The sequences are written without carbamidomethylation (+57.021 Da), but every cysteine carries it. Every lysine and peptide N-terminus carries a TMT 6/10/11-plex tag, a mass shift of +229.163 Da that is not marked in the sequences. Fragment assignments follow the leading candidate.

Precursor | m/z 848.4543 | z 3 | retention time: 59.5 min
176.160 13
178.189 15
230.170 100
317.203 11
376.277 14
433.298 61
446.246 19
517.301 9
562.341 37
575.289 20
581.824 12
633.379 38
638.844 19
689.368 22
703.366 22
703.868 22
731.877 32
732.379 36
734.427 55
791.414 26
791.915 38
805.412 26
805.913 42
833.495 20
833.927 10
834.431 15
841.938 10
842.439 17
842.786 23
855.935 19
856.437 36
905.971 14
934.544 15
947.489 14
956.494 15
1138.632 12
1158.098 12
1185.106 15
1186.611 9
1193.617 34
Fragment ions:
- y(1), 376.277
- y(2), 433.298
- y(3), 562.341
- y(4), 633.379
- y(5), 734.427
- y(6), 833.495
- y(7), 934.544
- y(9), 1138.632
- b(1), 317.203
- b(2), 446.246
- b(3), 575.289
- b(5)++, 517.301
- b(6)++, 581.824
- b(7)++, 638.844
- b(8)++, 703.366
- b(9)++, 731.877
- b(10)++, 805.412
- b(11)++, 855.935
- p-NH3+++, 842.786
- cleaved tag, 230.170
- b(8)++ M+1, 703.868
- b(9)++ M+1, 732.379
- b(10)++ M+1, 805.913
- b(11)++ M+1, 856.437
Interpretation: SEETKENEGFTVTAEGK
Conf.: 99%
Chemical formula: C101[13C]12H182N23[15N]3O39; Backbone bonds with an ion: 15 of 16; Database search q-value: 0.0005; From protein: Complement C3 (C3, P01024); Location: 1321-1337; Protein's organism: Homo sapiens; Stretches of unproven order: T4-K5

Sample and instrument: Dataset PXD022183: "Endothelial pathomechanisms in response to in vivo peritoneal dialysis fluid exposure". Material from Homo sapiens was analysed. The proteins underwent trypsin digestion. Fragmentation by HCD; spectra measured on Q Exactive.